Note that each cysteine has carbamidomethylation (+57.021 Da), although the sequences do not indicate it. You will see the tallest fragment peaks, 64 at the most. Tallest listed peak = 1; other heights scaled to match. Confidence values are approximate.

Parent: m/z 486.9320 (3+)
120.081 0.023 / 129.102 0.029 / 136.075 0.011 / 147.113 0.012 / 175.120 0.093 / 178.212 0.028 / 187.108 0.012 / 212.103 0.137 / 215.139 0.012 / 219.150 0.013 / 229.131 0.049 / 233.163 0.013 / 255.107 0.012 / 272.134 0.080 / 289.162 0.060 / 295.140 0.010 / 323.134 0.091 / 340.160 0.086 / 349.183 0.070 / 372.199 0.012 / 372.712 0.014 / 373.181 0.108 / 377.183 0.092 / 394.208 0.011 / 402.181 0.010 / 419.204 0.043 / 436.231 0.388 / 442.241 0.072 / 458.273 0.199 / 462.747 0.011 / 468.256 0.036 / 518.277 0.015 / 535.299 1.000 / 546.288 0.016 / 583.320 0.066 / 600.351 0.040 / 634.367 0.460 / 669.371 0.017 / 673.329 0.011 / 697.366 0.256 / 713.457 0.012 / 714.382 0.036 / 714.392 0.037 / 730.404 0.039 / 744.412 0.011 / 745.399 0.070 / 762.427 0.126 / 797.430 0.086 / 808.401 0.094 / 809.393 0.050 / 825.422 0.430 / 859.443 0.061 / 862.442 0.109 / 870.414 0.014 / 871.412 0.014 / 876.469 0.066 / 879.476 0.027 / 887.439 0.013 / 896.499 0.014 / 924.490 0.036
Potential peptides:
1. RDTLPNQVVFNR, probability 0.99
Elemental formula: C63H103N21O19; Precursor error: +0.2 ppm; Cleavages seen: 9 of 11; Protein's organism: Trichoplusia ni; Residues whose order the peaks leave open: R1-D2, L4-P5
Assignments: {"y1+": 175.120, "y2+": 289.162, "y3+": 436.231, "y4+": 535.299, "y5+": 634.367, "y6+": 762.427, "y7+": 876.469, "b2+": 272.134, "b3+": 373.181, "b5+": 583.320, "b6+": 697.366, "b6++": 349.183, "b7+": 825.422, "b8+": 924.490, "b8++": 462.747, "y3-NH3+": 419.204, "y4-NH3+": 518.277, "y6-NH3+": 745.399, "y7-NH3+": 859.443, "b2-NH3+": 255.107, "b4-H2O+": 468.256, "b7-NH3+": 808.401, "a6+": 669.371, "a7+": 797.430, "a8+": 896.499, "PN internal": 212.103, "TL internal": 215.139, "PNQ internal": 340.160, "imm(F)": 120.081}

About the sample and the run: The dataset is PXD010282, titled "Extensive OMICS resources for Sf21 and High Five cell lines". Species listed for the study: Spodoptera frugiperda and Trichoplusia ni. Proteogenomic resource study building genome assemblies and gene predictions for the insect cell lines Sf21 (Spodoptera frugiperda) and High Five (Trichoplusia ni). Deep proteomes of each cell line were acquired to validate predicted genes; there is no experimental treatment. Experimental condition: strain: High Five; material: cells; extract: tryptic peptides, high pH reversed-phase prefractionated; method: MaxQuant Andromeda peak list, HCD FTMS. Peptides were generated by digestion with trypsin. These are deconvoluted peaks, so an ion of higher charge, the precursor included, can appear at its 1+ m/z.